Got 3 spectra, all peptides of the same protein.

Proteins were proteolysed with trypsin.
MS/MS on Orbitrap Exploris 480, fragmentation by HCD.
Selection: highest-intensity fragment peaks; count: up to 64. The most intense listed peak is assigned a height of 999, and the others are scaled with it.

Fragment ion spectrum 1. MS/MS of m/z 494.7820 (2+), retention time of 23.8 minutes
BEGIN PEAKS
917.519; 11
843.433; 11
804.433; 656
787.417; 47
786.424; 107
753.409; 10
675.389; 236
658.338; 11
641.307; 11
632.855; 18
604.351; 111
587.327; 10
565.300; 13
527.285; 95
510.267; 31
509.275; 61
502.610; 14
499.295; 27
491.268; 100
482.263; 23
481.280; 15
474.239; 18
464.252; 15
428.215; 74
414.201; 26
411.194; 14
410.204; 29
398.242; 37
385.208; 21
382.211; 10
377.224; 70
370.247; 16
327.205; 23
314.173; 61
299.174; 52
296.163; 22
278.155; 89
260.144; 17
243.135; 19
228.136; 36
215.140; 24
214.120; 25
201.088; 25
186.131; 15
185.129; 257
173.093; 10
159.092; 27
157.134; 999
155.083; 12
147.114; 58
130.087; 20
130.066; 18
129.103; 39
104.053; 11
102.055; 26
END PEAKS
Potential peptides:
1. AIEALNVMK (confident, 99%)
Annotated peaks: y1 at 147.114; y2 at 278.155; y3 at 377.224; y4 at 491.268; y5 at 604.351; y6 at 675.389; y7 at 804.433; y8 at 917.519; b2 at 185.129; b3 at 314.173; b4 at 385.208; y1-H2O at 129.103; y1-NH3 at 130.087; y2-H2O at 260.144; y4-NH3 at 474.239; y5-NH3 at 587.327; y7-H2O at 786.424; b3-H2O at 296.163; a2 at 157.134; EA-CO internal at 173.093; EA internal at 201.088; NV internal at 214.120; IE-CO internal at 215.140; LN internal at 228.136; IE internal at 243.135; ALN internal at 299.174; LNV internal at 327.205; ALNV internal at 398.242; EALN internal at 428.215; imm(E) at 102.055; imm(M) at 104.053; b2+i at 186.131

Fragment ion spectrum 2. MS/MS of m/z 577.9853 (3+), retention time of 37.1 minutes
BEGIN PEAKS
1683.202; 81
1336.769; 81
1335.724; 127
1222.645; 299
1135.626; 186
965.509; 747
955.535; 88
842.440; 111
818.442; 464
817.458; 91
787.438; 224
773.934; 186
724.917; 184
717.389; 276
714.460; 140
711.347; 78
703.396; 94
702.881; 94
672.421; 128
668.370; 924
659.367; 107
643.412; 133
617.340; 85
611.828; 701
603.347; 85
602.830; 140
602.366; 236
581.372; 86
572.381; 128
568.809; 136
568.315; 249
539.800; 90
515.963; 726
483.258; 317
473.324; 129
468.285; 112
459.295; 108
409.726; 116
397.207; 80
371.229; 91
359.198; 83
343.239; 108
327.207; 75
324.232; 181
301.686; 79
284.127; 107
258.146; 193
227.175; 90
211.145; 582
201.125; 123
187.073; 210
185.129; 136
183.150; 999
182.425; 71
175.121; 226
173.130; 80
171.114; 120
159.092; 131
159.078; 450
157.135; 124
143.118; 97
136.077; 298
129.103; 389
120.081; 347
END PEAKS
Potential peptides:
1. DAPILSGIFTDEGLKR (confident, 99%)
Annotated peaks: y1 at 175.121; y4 at 473.324; y5 at 602.366; y5^2 at 301.686; y6 at 717.389; y6^2 at 359.198; y7 at 818.442; y7^2 at 409.726; y8 at 965.509; y8^2 at 483.258; y9^2 at 539.800; y10 at 1135.626; y10^2 at 568.315; y11 at 1222.645; y11^2 at 611.828; y12 at 1335.724; y12^2 at 668.370; y13^2 at 724.917; y14^3 at 515.963; b2 at 187.073; b3 at 284.127; b4 at 397.207; y11-H2O^2 at 602.830; y12-H2O^2 at 659.367; a2 at 159.078; GI-CO internal at 143.118; GI internal at 171.114; LS-CO internal at 173.130; PI-CO internal at 183.150; LS internal at 201.125; PI internal at 211.145; IL internal at 227.175; LSG internal at 258.146; PIL internal at 324.232; ILSG internal at 371.229; PILSG internal at 468.285; PILSGI internal at 581.372; imm(F) at 120.081

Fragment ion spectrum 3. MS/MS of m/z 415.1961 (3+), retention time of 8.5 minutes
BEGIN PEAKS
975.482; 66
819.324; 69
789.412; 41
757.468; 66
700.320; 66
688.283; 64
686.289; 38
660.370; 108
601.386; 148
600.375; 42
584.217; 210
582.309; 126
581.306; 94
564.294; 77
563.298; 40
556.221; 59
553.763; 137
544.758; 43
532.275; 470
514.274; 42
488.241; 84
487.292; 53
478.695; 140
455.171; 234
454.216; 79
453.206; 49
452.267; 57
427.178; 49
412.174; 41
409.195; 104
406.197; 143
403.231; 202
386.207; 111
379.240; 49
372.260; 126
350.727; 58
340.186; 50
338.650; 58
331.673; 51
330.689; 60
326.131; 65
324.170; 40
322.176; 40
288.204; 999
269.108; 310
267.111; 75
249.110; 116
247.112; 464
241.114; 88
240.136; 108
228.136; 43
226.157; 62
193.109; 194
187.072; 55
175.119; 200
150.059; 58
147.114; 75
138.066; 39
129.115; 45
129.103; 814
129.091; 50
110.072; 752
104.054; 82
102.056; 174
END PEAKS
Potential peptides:
1. HMGEEKEDIR (fairly confident, 90%)
Annotated peaks: y1 at 175.119; y2 at 288.204; y3 at 403.231; y4 at 532.275; y5 at 660.370; y5^2 at 330.689; y6 at 789.412; y8 at 975.482; y8^2 at 488.241; y9^2 at 553.763; b2 at 269.108; b3 at 326.131; b4 at 455.171; b5 at 584.217; b8^2 at 478.695; y3-NH3 at 386.207; y5-NH3^2 at 322.176; y9-H2O^2 at 544.758; b7-H2O^2 at 412.174; a2 at 241.114; a4 at 427.178; a5 at 556.221; prec-H2O^3 at 409.195; GE internal at 187.072; imm(E) at 102.056; imm(M) at 104.054; imm(H) at 110.072; imm(R) at 129.115
Likely co-fragmented peptide: AGVIDPKK (2+, m/z 414.26): y1 at 147.114; b3 at 228.136; y3 at 372.260; y4 at 487.292; y5 at 600.375

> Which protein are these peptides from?
Glutamate synthase (C3Y92_19820, A0A4P6HPY1, Solidesulfovibrio carbinolicus).

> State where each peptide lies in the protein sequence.
AIEALNVMK (18-26), DAPILSGIFTDEGLKR (50-65), HMGEEKEDIR (131-140).

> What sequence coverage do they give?
The peptides include 35 of the 376 residues of the protein (9%).